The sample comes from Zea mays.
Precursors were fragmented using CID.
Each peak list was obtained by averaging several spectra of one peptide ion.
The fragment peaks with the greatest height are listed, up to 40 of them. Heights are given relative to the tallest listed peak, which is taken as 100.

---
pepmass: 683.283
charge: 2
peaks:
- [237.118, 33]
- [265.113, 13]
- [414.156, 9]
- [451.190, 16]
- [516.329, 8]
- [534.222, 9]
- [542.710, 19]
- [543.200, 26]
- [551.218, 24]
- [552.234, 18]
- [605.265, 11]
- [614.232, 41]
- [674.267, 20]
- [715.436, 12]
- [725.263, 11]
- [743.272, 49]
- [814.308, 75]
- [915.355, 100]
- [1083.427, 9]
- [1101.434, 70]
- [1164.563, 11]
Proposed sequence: TYWTAEAEEEH
P(correct): 0.99
Modified residues: none | Intensity explained: 91% | Order not shown by the fragments: T1-Y2, E9-H11
Interpreted peaks: a2+ at 237.118, b2+ at 265.113, y3+ at 414.156, b3+ at 451.190, b4-H2O+ at 534.222, y4+ at 543.200, y9++ at 551.218, b4+ at 552.234, b5-H2O+ at 605.265, y5+ at 614.232, precursor-H2O++ at 674.267, y6-H2O+ at 725.263, y6+ at 743.272, y7+ at 814.308, y8+ at 915.355, y9-H2O+ at 1083.427, y9+ at 1101.434